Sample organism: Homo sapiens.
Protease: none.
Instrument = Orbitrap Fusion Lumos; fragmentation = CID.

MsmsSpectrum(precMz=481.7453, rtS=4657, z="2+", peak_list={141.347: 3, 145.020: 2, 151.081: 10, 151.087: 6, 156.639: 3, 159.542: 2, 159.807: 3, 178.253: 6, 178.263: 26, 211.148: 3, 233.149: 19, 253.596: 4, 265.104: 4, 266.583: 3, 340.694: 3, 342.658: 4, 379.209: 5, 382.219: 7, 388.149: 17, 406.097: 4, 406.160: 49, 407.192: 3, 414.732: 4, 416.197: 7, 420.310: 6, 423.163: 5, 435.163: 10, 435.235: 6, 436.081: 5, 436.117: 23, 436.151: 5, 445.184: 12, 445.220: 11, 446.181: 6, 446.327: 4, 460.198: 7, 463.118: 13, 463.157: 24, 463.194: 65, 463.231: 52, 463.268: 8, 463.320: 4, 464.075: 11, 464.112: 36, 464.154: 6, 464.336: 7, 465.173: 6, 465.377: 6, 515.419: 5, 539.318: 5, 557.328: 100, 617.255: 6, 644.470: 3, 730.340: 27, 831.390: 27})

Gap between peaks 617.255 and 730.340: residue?
Spacing 113.085 -> leucine or isoleucine (L/I), residue mass 113.084.

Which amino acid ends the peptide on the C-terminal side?
Leucine or isoleucine, written L/I.

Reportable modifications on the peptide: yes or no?
Modifications to report: none.

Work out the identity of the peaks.
233.149 = y2, 557.328 = y6, 406.160 = b3, 617.255 = b6, 730.340 = b7, 831.390 = b8, 539.318 = y6-18, 388.149 = b3-18

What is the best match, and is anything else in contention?
EEFPGGLTI (99%)

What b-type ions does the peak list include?
b3, b6, b7 and b8.